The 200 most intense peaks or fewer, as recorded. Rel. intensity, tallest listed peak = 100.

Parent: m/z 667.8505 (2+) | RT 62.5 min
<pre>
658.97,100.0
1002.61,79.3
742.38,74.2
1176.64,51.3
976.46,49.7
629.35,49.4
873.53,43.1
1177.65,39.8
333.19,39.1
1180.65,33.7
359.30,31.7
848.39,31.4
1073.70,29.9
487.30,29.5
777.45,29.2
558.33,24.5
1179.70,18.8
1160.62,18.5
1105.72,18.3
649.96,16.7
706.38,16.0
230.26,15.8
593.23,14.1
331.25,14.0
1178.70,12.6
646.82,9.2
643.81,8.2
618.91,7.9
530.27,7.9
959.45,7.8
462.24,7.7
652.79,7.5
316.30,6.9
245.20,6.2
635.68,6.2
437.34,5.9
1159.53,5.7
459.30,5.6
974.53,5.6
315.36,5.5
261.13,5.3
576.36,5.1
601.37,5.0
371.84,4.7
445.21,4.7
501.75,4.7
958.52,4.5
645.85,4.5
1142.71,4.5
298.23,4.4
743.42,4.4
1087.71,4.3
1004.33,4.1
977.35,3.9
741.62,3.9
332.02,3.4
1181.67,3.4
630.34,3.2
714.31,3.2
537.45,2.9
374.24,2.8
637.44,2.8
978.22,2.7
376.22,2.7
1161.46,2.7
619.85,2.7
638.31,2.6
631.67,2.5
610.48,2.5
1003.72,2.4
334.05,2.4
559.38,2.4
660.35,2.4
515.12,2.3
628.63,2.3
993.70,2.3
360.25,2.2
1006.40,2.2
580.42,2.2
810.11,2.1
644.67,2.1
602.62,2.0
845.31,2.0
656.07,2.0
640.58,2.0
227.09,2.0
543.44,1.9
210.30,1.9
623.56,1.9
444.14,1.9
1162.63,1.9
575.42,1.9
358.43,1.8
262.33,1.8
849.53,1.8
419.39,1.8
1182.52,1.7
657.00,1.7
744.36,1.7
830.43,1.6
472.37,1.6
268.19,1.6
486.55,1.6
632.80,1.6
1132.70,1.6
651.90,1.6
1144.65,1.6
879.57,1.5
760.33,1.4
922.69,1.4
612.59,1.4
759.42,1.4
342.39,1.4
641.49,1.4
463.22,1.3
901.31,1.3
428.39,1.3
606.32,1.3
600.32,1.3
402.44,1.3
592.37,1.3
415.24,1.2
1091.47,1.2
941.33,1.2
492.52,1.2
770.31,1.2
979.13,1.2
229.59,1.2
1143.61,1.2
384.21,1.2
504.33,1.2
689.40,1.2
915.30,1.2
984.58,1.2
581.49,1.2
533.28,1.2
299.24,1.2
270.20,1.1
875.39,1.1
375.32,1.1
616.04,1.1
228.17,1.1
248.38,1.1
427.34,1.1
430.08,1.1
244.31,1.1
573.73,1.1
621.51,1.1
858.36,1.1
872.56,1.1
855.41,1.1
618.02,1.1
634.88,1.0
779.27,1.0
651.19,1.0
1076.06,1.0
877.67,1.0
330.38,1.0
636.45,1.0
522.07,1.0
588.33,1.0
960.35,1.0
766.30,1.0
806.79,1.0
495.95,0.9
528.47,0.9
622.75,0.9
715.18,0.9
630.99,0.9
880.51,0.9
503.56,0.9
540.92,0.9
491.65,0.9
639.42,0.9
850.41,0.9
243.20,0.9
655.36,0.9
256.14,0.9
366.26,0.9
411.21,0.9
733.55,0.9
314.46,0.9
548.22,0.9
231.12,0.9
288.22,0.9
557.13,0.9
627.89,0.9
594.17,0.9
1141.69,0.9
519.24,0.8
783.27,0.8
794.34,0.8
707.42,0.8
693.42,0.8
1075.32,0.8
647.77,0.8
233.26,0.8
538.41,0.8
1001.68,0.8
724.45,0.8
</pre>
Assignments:
* 245.20 = y2-NH3
* 331.25 = a1
* 333.19 = y3
* 359.30 = b1
* 360.25 = b1 13C
* 445.21 = y4-NH3
* 459.30 = a2
* 462.24 = y4
* 463.22 = y4 13C
* 487.30 = b2
* 530.27 = a3
* 558.33 = b3
* 559.38 = b3 13C
* 576.36 = y5-NH3
* 593.23 = y5
* 594.17 = y5 13C
* 601.37 = a4
* 629.35 = b4
* 630.34 = b4 13C
* 658.97 = precursor-H2O 2+
* 706.38 = y6
* 707.42 = y6 13C
* 742.38 = b5
* 743.42 = b5 13C
* 777.45 = y7
* 848.39 = y8
* 849.53 = y8 13C
* 873.53 = b6
* 958.52 = y9-H2O
* 959.45 = y9-NH3
* 960.35 = y9-NH3 13C
* 974.53 = a7
* 976.46 = y9
* 977.35 = y9 13C
* 1002.61 = b7
* 1003.72 = b7 13C
* 1073.70 = b8
* 1160.62 = b9
* 1161.46 = b9 13C
Rank 1: (tmt)-EQAALMEASR (99%)
Modified residues: a TMT 6/10/11-plex tag on the N-terminus
Theoretical neutral mass: 1333.6863 Da
Precursor mass error: +0.1 ppm
Intensity explained: 60%
Backbone bonds with an ion: 9 of 9
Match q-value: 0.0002
Protein: ATP-binding cassette sub-family D member 3 (PAPYR_2517, A0ABQ8UTL4)
Protein positions: 755-764
Measured neutral mass: 1333.686 Da
Residues whose order the peaks leave open: none

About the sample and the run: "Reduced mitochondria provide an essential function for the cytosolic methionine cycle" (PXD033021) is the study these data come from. Organism of origin: Paratrimastix pyriformis. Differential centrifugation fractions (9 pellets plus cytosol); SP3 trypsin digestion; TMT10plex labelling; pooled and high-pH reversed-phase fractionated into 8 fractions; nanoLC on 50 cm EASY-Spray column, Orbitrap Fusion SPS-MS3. Experimental condition: material: cells; tmt channels: differential centrifugation subcellular fractions (LOPIT). Enzymatic digestion was performed using trypsin. The peptide ions were fragmented by CID; the mass spectrometer was Orbitrap Fusion. Low-resolution MS/MS; allow 0.5 m/z on fragment masses.